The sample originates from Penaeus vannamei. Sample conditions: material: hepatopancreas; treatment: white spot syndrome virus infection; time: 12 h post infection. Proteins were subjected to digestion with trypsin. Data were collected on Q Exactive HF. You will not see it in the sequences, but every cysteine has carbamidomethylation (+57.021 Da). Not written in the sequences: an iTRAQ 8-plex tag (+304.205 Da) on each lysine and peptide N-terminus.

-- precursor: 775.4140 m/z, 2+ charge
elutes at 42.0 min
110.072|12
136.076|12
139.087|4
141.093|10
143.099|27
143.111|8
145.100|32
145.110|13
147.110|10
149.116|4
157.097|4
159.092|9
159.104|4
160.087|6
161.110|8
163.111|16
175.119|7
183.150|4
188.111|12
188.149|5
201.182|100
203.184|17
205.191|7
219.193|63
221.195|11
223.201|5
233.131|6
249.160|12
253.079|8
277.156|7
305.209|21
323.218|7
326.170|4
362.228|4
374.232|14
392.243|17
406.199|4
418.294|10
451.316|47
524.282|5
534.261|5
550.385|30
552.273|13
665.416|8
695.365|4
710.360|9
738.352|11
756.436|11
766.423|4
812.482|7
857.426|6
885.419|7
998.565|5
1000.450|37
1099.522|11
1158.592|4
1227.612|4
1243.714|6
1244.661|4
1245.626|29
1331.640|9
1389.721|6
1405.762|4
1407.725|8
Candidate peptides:
1. SCWFDVK	0.99
Monoisotopic mass: 1548.8220 Da; Error: -5.5 ppm; Bonds covered: 6 of 6; Taxon: Penaeus vannamei; Precursor neutral mass: 1548.813 Da; Order not fixed by the main ion series: none
Peaks accounted for:
- 159.092: immonium W
- 392.243: b(1)
- 451.316: y(1)
- 524.282: a(2)
- 534.261: b(2)-H2O
- 550.385: y(2)
- 552.273: b(2)
- 665.416: y(3)
- 710.360: a(3)
- 738.352: b(3)
- 766.423: precursor-H2O²⁺
- 812.482: y(4)
- 857.426: a(4)
- 885.419: b(4)
- 998.565: y(5)
- 1000.450: b(5)
- 1099.522: b(6)
- 1158.592: y(6)